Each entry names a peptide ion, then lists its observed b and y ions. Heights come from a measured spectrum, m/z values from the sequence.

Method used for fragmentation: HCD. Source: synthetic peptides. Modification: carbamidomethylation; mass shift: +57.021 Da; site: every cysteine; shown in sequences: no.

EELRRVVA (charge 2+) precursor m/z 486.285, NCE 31
mz 189.123, ab 11, ann y2
mz 259.092, ab 6, ann b2
mz 300.701, ab 3, ann y5^2+
mz 342.693, ab 21, ann b5^2+
mz 357.243, ab 100, ann y6^2+
mz 392.227, ab 7, ann b6^2+
mz 421.764, ab 31, ann y7^2+
mz 441.761, ab 24, ann b7^2+
mz 444.293, ab 7, ann y4

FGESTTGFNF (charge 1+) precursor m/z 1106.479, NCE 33
mz 205.097, ab 61, ann b2
mz 280.129, ab 62, ann y2
mz 334.140, ab 100, ann b3
mz 421.172, ab 68, ann b4
mz 522.219, ab 42, ann b5
mz 680.289, ab 22, ann b7
mz 773.346, ab 26, ann y7

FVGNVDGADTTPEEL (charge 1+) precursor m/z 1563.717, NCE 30
mz 247.144, ab 12, ann b2
mz 261.145, ab 3, ann y2
mz 304.166, ab 7, ann b3
mz 418.208, ab 22, ann b4
mz 487.240, ab 100, ann y4
mz 517.277, ab 32, ann b5
mz 588.288, ab 17, ann y5
mz 632.304, ab 18, ann b6
mz 689.335, ab 8, ann y6
mz 760.362, ab 21, ann b8
mz 875.389, ab 20, ann b9
mz 976.437, ab 10, ann b10
mz 1077.485, ab 15, ann b11

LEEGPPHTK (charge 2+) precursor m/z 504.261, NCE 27
mz 147.113, ab 6, ann y1
mz 243.134, ab 77, ann b2
mz 248.160, ab 9, ann y2
mz 318.677, ab 3, ann y6^2+
mz 372.177, ab 9, ann b3
mz 383.198, ab 8, ann y7^2+
mz 385.219, ab 4, ann y3
mz 429.198, ab 4, ann b4
mz 447.719, ab 9, ann y8^2+
mz 482.272, ab 6, ann y4
mz 579.325, ab 24, ann y5
mz 636.346, ab 45, ann y6
mz 760.362, ab 4, ann b7
mz 765.389, ab 100, ann y7
mz 861.410, ab 5, ann b8
mz 894.432, ab 23, ann y8

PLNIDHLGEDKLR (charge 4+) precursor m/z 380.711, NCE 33
mz 175.119, ab 64, ann y1
mz 208.653, ab 10, ann y3^2+
mz 211.144, ab 22, ann b2
mz 266.166, ab 21, ann y4^2+
mz 288.203, ab 100, ann y2
mz 323.182, ab 10, ann y8^3+
mz 325.187, ab 33, ann b3
mz 345.682, ab 9, ann b6^2+
mz 359.198, ab 25, ann y6^2+
mz 399.219, ab 1, ann y10^3+
mz 402.224, ab 1, ann b7^2+
mz 415.740, ab 11, ann y7^2+
mz 416.298, ab 52, ann y3
mz 430.735, ab 3, ann b8^2+
mz 438.271, ab 5, ann b4
mz 484.270, ab 41, ann y8^2+
mz 531.325, ab 25, ann y4
mz 541.783, ab 21, ann y9^2+
mz 553.298, ab 14, ann b5
mz 598.325, ab 11, ann y10^2+
mz 655.347, ab 17, ann y11^2+
mz 660.367, ab 12, ann y5
mz 690.357, ab 8, ann b6
mz 717.389, ab 100, ann y6
mz 830.473, ab 47, ann y7
mz 967.532, ab 8, ann y8
mz 1082.559, ab 8, ann y9